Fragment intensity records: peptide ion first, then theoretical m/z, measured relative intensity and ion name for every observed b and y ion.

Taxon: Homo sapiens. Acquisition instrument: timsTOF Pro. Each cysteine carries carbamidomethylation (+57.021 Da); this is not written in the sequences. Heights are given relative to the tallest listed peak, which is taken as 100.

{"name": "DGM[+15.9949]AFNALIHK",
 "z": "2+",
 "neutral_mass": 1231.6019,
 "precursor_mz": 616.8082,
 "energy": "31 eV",
 "ions": [[1086.504,65.33,"b10"],[1060.561,37.50,"y9"],[913.525,94.87,"y8"],[842.488,88.62,"y7"],[836.361,44.31,"b8"],[723.277,68.16,"b7"],[695.420,72.71,"y6"],[652.240,47.17,"b6"],[581.377,44.31,"y5"],[538.197,57.96,"b5"],[510.340,53.42,"y4"],[397.256,98.29,"y3"],[391.128,49.44,"b4"],[320.091,100.00,"b3"],[284.172,95.46,"y2"]]}

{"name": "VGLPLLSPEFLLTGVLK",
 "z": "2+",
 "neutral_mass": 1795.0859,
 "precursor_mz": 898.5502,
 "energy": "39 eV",
 "ions": [[1316.782,48.93,"y12"],[1203.698,30.22,"y11"],[1116.666,70.51,"y10"],[890.571,33.81,"y8"],[743.503,51.81,"y7"],[680.434,46.75,"b7"],[630.419,44.60,"y6"],[593.402,35.25,"b6"],[517.334,82.03,"y5"],[480.318,100.00,"b5"],[367.234,65.48,"b4"],[260.197,56.10,"y2"]]}

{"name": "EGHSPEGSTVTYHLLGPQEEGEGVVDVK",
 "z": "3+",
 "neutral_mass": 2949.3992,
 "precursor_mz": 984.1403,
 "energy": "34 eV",
 "ions": [[1246.072,53.91,"b24++"],[1060.516,17.27,"y10"],[985.497,100.00,"y18++"],[981.427,70.17,"b10"],[616.366,59.18,"y6"],[411.162,17.27,"b4"],[324.130,50.24,"b3"]]}

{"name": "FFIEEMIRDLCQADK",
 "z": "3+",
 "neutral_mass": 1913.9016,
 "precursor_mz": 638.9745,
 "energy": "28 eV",
 "ions": [[884.905,51.37,"b14++"],[884.424,30.64,"y14++"],[810.890,20.28,"y13++"],[754.348,100.00,"y12++"],[689.826,70.70,"y11++"],[666.313,19.82,"b5"],[625.305,52.69,"y10++"],[503.243,68.46,"y8++"],[461.235,34.23,"y4"],[295.144,58.54,"b2"],[262.140,42.33,"y2"]]}